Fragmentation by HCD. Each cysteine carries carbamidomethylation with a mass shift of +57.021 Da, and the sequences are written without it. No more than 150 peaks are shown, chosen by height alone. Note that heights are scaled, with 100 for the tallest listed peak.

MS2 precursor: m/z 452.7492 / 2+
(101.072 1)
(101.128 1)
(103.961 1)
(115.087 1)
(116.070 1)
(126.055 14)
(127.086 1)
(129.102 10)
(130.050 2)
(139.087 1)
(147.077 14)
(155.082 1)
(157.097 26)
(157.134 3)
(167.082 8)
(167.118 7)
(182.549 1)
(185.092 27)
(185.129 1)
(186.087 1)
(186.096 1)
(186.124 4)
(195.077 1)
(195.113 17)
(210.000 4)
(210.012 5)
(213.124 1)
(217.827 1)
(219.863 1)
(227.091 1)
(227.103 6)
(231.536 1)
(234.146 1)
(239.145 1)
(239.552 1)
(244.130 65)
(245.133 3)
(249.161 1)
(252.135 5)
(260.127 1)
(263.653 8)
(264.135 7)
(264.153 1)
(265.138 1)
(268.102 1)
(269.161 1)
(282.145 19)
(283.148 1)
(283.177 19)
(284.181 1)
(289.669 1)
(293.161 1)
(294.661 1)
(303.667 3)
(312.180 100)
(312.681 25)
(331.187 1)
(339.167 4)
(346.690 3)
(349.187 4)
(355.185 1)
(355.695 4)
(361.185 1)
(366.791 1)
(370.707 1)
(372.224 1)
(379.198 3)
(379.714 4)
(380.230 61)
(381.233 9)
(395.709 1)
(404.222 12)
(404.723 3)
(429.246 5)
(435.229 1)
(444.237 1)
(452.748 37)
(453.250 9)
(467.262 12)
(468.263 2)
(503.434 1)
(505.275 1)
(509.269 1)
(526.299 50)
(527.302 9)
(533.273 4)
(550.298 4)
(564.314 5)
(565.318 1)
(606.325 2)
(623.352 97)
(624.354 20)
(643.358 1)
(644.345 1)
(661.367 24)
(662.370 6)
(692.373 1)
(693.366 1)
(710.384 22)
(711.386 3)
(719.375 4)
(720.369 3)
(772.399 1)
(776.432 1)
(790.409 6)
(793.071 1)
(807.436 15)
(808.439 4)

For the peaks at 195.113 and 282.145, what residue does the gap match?
The residue mass of serine (S) is 87.032, which matches the gap of 87.032.

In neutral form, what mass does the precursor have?
Applying (m/z − 1.00728) × 2 yields 903.484 Da.

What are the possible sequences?
PPSPPGQPK
Confidence: confident, 99%
Not ruled out: n/a

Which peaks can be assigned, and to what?
y3 372.224, y4 429.246, y5 526.299, y5(2+) 263.653, y6 623.352, y6(2+) 312.180, y7 710.384, y7(2+) 355.695, y8 807.436, y8(2+) 404.222, b2 195.113, b3 282.145, b4 379.198, b6 533.273, y1-H2O 129.102, y5-NH3 509.269, y6-NH3 606.325, y6-NH3(2+) 303.667, y7-H2O 692.373, y7-H2O(2+) 346.690, y8-NH3 790.409, y8-NH3(2+) 395.709, b3-H2O 264.135, b4-H2O 361.185, a2 167.118, a6 505.275, parent-NH3(2+) 444.237, parent(2+) 452.748, int(PG-CO) 127.086, int(PG) 155.082, int(PS-CO) 157.097, int(PS-H2O) 167.082, int(PS) 185.092, int(GQ) 186.087, int(PPG) 252.135, int(SPPG) 339.167, Imm-Q 101.072, int(PS) iso1 186.096, y5(2+) iso1 264.153, b3-H2O iso1 265.138, b3 iso1 283.148, y6(2+) iso1 312.681, y8(2+) iso1 404.723, parent(2+) iso1 453.250, y5 iso1 527.302, y6 iso1 624.354, y7 iso1 711.386, y8 iso1 808.439

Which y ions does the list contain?
y3, y4, y5, y6, y7 and y8.

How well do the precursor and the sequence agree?
Error +2.7 ppm vs. calculated m/z 452.7480.